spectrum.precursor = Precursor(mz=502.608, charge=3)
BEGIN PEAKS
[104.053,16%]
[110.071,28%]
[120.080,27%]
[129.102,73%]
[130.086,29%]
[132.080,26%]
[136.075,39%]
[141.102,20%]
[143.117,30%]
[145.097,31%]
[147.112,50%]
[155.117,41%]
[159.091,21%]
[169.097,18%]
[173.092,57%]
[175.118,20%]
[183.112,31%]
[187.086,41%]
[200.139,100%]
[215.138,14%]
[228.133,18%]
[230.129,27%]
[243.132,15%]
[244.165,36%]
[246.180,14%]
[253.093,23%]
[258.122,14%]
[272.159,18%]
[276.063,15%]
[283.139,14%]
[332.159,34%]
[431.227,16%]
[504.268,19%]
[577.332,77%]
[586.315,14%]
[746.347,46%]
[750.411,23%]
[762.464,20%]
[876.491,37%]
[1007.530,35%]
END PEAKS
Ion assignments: 147.112 [y(1)] | 246.180 [y(2)] | 577.332 [y(5)] | 876.491 [y(8)] | 1007.530 [y(9)] | 504.268 [y(9)^2+] | 228.133 [b(2)] | 129.102 [y(1)-H2O] | 130.086 [y(1)-NH3] | 200.139 [a(2)] | 272.159 [internal TAV] | 332.159 [internal PAY] | 431.227 [internal PAYV] | 104.053 [Imm-M] | 136.075 [Imm-Y]
Peptide call: NLTAVMNGKPAYVK (0.99)
Chemical formula: C67H112N18O19S | Bonds covered: 6 of 13 | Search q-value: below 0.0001 | Protein: SQOR (MEDL_41489, A0A8S3T3V0) | Measured neutral mass: 1504.802 Da

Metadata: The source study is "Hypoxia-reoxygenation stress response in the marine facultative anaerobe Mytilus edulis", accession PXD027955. Taxon: Mytilus edulis. Sample conditions: material: digestive gland mitochondria; extract: phosphoprotein enrichment; treatment: hypoxia-reoxygenation (10 min anoxia, 15 min reoxygenation). Proteins were subjected to digestion with trypsin. The experiment used Q Exactive as its mass spectrometer.